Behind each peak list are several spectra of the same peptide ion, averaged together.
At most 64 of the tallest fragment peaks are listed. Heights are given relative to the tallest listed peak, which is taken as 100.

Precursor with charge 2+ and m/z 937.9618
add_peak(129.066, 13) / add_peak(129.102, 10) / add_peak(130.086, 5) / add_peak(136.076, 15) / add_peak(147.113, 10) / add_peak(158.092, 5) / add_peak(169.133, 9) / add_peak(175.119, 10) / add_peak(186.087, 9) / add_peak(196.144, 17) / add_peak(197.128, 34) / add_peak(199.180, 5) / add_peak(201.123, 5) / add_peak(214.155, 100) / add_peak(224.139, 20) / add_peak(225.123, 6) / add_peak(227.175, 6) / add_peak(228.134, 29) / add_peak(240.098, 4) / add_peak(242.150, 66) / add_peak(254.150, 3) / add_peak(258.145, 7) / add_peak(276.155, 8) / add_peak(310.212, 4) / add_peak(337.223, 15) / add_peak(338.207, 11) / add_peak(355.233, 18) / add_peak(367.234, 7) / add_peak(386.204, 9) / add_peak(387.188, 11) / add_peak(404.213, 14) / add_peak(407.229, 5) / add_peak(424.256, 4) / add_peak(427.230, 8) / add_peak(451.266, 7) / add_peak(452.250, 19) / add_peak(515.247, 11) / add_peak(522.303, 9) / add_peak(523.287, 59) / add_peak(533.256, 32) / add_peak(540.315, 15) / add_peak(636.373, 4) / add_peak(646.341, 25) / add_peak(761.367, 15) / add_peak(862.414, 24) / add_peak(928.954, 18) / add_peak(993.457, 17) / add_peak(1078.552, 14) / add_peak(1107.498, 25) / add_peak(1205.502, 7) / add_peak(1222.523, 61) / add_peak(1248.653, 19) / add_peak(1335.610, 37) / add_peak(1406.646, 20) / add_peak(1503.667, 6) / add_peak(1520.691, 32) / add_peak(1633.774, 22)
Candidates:
  QIINAIDNMTDIEQEK: 0.99
Modified residues: none | Formula: C78H131N21O30S | Monoisotopic mass: 1873.9091 Da | Cleavages seen: 14 of 15 | Source protein: Uncharacterized protein YfeD (yfeD, P27238) | Taxon: Escherichia coli | Order not shown by the fragments: Q1-I2
Fragment annotation:
| m/z | ion |
|---|---|
| 214.155 | a2 |
| 242.150 | b2 |
| 1222.523 | y10 |
| 523.287 | b5-NH3 |
| 1335.610 | y11 |
| 533.256 | y4 |
| 1520.691 | y13 |
| 228.134 | internal IN |
| 646.341 | y5 |
| 1107.498 | y9 |
| 862.414 | y7 |
| 1633.774 | y14 |
| 224.139 | b2-H2O |
| 1406.646 | y12 |
| 452.250 | b4-NH3 |
| 928.954 | precursor-H2O++ |
| 355.233 | b3 |
| 993.457 | y8 |
| 761.367 | y6 |
| 540.315 | b5 |
| 337.223 | b3-H2O |
| 404.213 | y3 |
| 515.247 | y4-H2O |
| 338.207 | b3-NH3 |
| 387.188 | y3-NH3 |
| 147.113 | y1 |
| 129.102 | y1-H2O |
| 522.303 | b5-H2O |
| 386.204 | y3-H2O |
| 186.087 | internal NA |
| 276.155 | y2 |
| 451.266 | b4-H2O |
| 258.145 | y2-H2O |
| 1205.502 | y10-NH3 |
| 1503.667 | y13-NH3 |
| 225.123 | b2-NH3 |
| 227.175 | internal II |
| 130.086 | y1-NH3 |
| 199.180 | internal II-CO |
| 158.092 | internal NA-CO |
| 636.373 | b6-NH3 |

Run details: Material from Escherichia coli was analysed. Ion dissociation was performed by HCD.